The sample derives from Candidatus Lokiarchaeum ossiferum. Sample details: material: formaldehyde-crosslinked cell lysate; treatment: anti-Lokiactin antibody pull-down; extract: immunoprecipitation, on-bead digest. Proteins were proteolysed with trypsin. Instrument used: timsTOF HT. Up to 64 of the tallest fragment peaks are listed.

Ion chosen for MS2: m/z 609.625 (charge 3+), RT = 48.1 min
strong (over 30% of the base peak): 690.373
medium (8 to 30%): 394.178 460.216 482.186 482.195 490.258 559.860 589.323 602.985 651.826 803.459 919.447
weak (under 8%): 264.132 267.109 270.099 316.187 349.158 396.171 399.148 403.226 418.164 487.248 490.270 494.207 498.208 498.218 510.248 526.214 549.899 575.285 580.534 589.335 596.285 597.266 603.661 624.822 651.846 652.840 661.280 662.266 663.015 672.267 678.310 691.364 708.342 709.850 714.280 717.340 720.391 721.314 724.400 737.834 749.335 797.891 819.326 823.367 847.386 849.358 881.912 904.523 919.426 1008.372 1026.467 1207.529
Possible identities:
  VYMMPDGETITVSVER | almost certain
Modified residues: none | Share of listed intensity explained: 34% | Bond coverage: 7 of 15 | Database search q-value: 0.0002 | From protein: Actin, cytoplasmic 2 (NEF87_003313, A0ABY6HUK8) | Residues: 242-257 | Taxon: Candidatus Lokiarchaeum | Observed mass: 1825.853 Da | Residues the ladder does not order: V1-M3, P5-T9, V14-R16
Fragment annotation:
mz,ion
316.19,internal-TIT
394.18,b3
399.15,internal-PDGE
403.23,y3
490.26,y4
589.34,y5
651.83,y12^2
690.37,y6
708.34,y13-H2O^2
717.34,y13^2
803.46,y7